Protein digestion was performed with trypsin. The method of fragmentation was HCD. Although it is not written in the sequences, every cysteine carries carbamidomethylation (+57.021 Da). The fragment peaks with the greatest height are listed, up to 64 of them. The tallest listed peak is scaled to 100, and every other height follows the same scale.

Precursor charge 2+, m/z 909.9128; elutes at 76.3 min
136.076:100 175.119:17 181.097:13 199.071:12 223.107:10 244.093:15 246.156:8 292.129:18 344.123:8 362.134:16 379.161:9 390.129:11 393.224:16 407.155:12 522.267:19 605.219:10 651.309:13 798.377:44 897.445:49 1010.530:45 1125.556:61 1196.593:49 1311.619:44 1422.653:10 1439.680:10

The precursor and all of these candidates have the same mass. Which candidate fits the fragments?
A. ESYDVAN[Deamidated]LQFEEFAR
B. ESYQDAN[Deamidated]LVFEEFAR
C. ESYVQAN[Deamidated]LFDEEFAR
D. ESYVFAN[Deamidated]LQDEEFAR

The answer is B, ESYQDAN[Deamidated]LVFEEFAR. Per candidate, the matched b and y ions number 7 for A, 12 for B, 6 for C and 6 for D.

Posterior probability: 0.99
Fragment matches: 175.119 [y1], 246.156 [y2], 393.224 [y3], 522.267 [y4], 651.309 [y5], 798.377 [y6], 897.445 [y7], 1010.530 [y8], 1125.556 [y9], 1196.593 [y10], 1311.619 [y11], 1439.680 [y12], 1422.653 [y12-17], 199.071 [b2-18], 362.134 [b3-18], 605.219 [b5-18], 244.093 [int(QD)], 292.129 [int(YQ)], 379.161 [int(SYQ)], 407.155 [int(YQD)], 136.076 [imm(Y)]